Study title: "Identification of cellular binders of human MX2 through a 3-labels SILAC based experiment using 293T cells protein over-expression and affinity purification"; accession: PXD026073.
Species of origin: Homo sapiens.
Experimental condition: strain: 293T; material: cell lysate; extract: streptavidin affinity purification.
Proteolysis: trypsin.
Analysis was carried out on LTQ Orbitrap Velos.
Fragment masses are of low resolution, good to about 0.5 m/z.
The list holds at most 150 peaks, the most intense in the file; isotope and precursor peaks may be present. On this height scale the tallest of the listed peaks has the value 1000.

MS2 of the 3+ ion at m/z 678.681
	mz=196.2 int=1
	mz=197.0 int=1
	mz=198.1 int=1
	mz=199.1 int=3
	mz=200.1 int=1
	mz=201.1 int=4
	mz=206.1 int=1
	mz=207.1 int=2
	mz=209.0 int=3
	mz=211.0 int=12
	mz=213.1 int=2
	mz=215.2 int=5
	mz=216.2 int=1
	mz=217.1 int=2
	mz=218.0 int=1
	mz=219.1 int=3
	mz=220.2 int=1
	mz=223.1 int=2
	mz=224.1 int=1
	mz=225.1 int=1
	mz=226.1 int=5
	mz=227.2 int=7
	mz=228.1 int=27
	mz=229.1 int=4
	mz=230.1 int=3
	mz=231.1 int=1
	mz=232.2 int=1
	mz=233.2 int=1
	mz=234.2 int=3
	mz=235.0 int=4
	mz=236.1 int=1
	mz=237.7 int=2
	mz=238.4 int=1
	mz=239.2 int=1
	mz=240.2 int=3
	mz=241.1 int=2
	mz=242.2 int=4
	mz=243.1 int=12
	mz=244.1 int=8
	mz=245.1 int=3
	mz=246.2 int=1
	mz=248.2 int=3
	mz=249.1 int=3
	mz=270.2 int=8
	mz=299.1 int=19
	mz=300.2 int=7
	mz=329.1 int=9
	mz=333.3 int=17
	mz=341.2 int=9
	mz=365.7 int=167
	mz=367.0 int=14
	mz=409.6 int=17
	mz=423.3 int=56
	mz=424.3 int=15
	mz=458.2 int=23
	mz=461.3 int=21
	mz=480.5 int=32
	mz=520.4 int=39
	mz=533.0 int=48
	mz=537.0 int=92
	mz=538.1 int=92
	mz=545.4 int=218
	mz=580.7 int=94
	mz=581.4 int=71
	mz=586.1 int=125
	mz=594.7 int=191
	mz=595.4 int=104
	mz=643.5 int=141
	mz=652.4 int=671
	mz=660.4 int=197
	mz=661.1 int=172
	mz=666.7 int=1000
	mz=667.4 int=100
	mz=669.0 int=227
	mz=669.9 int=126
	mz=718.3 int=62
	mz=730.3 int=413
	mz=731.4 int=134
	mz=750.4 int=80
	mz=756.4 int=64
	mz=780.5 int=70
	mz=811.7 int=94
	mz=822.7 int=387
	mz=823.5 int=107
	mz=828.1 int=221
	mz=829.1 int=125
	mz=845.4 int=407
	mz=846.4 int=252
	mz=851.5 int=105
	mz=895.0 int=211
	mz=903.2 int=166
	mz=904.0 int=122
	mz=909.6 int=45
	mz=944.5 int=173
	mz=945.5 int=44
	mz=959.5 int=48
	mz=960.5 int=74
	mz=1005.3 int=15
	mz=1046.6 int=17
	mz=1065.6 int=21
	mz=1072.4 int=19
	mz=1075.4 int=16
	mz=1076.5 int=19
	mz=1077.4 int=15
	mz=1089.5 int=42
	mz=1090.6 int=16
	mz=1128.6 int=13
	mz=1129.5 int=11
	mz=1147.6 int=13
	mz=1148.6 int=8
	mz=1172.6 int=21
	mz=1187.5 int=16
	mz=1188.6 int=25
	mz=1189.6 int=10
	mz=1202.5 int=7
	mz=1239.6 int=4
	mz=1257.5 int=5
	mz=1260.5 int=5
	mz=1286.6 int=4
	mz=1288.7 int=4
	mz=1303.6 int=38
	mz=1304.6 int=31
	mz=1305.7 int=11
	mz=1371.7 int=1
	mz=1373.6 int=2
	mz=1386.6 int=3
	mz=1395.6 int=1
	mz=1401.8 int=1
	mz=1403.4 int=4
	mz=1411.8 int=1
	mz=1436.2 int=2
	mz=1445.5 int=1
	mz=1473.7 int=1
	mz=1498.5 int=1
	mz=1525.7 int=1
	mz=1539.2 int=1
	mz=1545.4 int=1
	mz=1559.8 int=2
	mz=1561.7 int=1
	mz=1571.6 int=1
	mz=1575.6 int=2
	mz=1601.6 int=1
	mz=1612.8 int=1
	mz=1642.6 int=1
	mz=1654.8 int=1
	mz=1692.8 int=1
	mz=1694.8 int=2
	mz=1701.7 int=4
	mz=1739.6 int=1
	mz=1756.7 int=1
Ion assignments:
mz,ion
461.3,y3
730.3,y6
365.7,y6++
845.4,y7
423.3,y7++
1188.6,y10
594.7,y10++
811.7,y14++
228.1,b2
652.4,b12++
895.0,y16-H2O++
1172.6,b11-NH3
537.0,b10-H2O++ or y9++
944.5,y8 or b17++
731.4,y6 isotope
Best candidate: LNALLHALN(deam)EVDPGDWQK
Confidence: long shot